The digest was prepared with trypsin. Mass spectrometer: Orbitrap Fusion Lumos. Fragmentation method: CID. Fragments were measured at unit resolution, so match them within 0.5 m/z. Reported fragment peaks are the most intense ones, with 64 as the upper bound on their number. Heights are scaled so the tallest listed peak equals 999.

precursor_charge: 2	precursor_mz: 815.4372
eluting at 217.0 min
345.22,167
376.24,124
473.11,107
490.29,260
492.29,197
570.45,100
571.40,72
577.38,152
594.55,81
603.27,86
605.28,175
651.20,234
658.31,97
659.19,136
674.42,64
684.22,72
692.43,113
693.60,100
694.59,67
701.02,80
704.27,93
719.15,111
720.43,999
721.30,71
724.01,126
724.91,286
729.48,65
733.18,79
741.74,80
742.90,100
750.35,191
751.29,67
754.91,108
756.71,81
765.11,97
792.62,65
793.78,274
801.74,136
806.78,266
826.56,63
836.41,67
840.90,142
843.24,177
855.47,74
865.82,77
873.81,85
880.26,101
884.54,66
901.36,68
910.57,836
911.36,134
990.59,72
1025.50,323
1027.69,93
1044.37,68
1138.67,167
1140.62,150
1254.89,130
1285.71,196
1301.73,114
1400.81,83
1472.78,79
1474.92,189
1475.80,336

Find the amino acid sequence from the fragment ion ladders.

Taking the precursor at m/z 815.4372 with its charge of 2+, we get a neutral mass of 1628.860 Da.

The y-ion series, read from the C-terminus, with a start of 19.018 (water plus a proton):
y1 376.24: +357.22 = K(+229.16)
y2 490.29: +114.05 = N
y4 750.35: +260.06 = maybe E + M, or F + L/I, or L/I + M(+15.99), or P + Y; order not shown
y5 910.57: +160.22 = C(+57.02)
y6 1025.50: +114.93 = D
y7 1138.67: +113.17 = L/I
y8 1285.71: +147.04 = F
Step from the final y ion to the whole peptide (MH+): 344.16 = D with the terminal +229.16

For the b series, read from the N-terminus and start from a proton (1.007):
b1 345.22: +344.21 = D with the terminal +229.16
b2 492.29: +147.07 = F
b3 605.28: +112.99 = L/I
b4 720.43: +115.15 = D
b 1140.62: +420.19 = a stretch of undetermined residues
What is left from the last b ion to MH+ less water: 471.24 = maybe K(+229.16) + N; order not shown

Partial sequence: (tmt)-DFLDC(cam)[gap 260.06]NK(tmt). L = Leu or Ile.

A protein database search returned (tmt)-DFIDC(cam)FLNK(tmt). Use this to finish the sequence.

- FL: calculated 260.152, observed 260.06
The whole peptide comes to 1628.864 Da, against 1628.860 measured.

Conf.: near certain, 99%
Ions assigned: 345.22 is b(1) | 376.24 is y(1) | 490.29 is y(2) | 492.29 is b(2) | 577.38 is a(3) | 605.28 is b(3) | 692.43 is a(4) | 720.43 is b(4) | 721.30 is b(4) M+1 | 750.35 is y(4) | 751.29 is y(4) M+1 | 806.78 is parent-H2O²⁺ | 910.57 is y(5) | 1025.50 is y(6) | 1138.67 is y(7) | 1140.62 is b(7) | 1285.71 is y(8)